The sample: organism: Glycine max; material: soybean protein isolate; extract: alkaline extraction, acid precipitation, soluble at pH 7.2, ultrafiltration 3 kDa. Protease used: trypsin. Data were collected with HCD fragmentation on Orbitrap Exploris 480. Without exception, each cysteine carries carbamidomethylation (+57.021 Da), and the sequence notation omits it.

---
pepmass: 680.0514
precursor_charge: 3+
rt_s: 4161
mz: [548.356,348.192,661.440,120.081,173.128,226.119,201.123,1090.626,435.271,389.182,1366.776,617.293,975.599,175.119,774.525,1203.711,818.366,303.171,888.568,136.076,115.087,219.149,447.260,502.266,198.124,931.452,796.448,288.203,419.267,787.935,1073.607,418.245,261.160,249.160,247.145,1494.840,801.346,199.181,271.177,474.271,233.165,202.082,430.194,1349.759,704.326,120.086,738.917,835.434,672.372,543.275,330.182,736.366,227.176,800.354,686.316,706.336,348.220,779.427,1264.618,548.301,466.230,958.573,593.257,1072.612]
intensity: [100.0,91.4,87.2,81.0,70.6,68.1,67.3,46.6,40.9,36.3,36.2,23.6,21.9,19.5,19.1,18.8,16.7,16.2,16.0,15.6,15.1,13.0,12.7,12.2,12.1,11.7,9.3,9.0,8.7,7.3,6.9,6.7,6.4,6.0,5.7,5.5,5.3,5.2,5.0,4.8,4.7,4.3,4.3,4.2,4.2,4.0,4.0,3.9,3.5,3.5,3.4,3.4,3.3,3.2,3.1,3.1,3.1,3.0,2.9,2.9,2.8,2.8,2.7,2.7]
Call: SLFVPQYLDSNLIIFIR (prob. 0.99)
Chemical formula: C98H152N22O25; Theoretical neutral mass: 2037.1299 Da; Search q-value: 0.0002; Observed mass: 2037.132 Da
Peaks accounted for: 548.356 = y4, 348.192 = b3, 661.440 = y5, 120.081 = imm. F, 173.128 = a2, 226.119 = int PQ, 201.123 = b2, 1090.626 = y9, 435.271 = y3, 389.182 = int PQY, 1366.776 = y11, 617.293 = int PQYLD, 975.599 = y8, 175.119 = y1, 774.525 = y6, 1203.711 = y10, 888.568 = y7, 136.076 = imm. Y, 219.149 = int FV-CO, 447.260 = b4, 502.266 = int PQYL, 198.124 = int PQ-CO, 796.448 = y13++, 288.203 = y2, 419.267 = a4, 787.935 = y13-NH3++, 1073.607 = y9-NH3, 418.245 = y3-NH3, 261.160 = int LF, 247.145 = int FV, 1494.840 = y12, 199.181 = int LI-CO, 271.177 = y2-NH3, 233.165 = int LF-CO, 202.082 = int SN, 430.194 = int LDSN, 1349.759 = y11-NH3, 704.326 = int PQYLDS, 738.917 = y12-H2O++, 835.434 = b7, 672.372 = b6, 330.182 = b3-H2O, 227.176 = int LI, 1264.618 = b11, 958.573 = y8-NH3, 1072.612 = y9-H2O